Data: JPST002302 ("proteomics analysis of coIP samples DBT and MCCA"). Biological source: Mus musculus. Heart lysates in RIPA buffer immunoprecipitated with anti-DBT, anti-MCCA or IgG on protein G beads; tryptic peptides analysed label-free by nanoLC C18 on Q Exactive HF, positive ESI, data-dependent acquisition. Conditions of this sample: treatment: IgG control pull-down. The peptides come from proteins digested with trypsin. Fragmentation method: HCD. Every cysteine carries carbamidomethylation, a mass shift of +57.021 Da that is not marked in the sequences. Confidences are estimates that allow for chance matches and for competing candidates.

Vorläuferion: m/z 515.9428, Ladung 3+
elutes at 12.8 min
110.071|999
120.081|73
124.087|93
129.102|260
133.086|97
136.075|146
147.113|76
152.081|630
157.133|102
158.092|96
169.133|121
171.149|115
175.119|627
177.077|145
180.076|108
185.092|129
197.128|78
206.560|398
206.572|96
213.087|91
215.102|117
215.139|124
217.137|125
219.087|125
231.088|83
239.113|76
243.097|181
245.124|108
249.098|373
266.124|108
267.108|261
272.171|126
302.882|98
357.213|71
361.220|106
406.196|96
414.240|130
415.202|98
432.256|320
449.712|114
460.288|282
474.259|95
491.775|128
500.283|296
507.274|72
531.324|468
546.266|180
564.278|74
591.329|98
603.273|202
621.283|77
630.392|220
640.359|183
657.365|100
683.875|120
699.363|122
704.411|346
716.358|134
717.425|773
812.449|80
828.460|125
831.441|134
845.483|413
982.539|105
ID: [Acetyl]-HSPSIHQSVVAVSR (0.85)
Modified residues: acetylation on the N-terminus; Molecular formula: C66H108N22O21; Precursor error: +0.4 ppm; Share of listed intensity explained: 59%; Bond coverage: 10 of 13; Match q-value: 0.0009; Protein: Glycogen debranching enzyme (Agl, F8VPN4); Location: 735-748; Protein's organism: Mus musculus; Measured neutral mass: 1544.807 Da; Order taken from the database: P3-I5, V12-S13
Identified fragments:
110.071|999 [imm(H)]
120.081|73 [?]
124.087|93 [?]
129.102|260 [?]
133.086|97 [?]
136.075|146 [?]
147.113|76 [?]
152.081|630 [a1]
157.133|102 [?]
158.092|96 [y1-NH3]
169.133|121 [?]
171.149|115 [?]
175.119|627 [y1]
177.077|145 [?]
180.076|108 [b1]
185.092|129 [int SP]
197.128|78 [?]
206.560|398 [?]
206.572|96 [?]
213.087|91 [?]
215.102|117 [?]
215.139|124 [?]
217.137|125 [?]
219.087|125 [?]
231.088|83 [?]
239.113|76 [a2]
243.097|181 [?]
245.124|108 [y2-NH3]
249.098|373 [b2-H2O]
266.124|108 [int HQ]
267.108|261 [b2]
272.171|126 [?]
302.882|98 [?]
357.213|71 [int SVVA]
361.220|106 [y3]
406.196|96 [b7-H2O 2+]
414.240|130 [?]
415.202|98 [b7 2+]
432.256|320 [y4]
449.712|114 [b8-H2O 2+]
460.288|282 [?]
474.259|95 [?]
491.775|128 [y9 2+]
500.283|296 [?]
507.274|72 [?]
531.324|468 [y5]
546.266|180 [b5-H2O]
564.278|74 [b5]
591.329|98 [?]
603.273|202 [?]
621.283|77 [?]
630.392|220 [y6]
640.359|183 [y12 2+]
657.365|100 [?]
683.875|120 [y13 2+]
699.363|122 [?]
704.411|346 [?]
716.358|134 [?]
717.425|773 [y7]
812.449|80 [?]
828.460|125 [y8-NH3]
831.441|134 [?]
845.483|413 [y8]
982.539|105 [y9]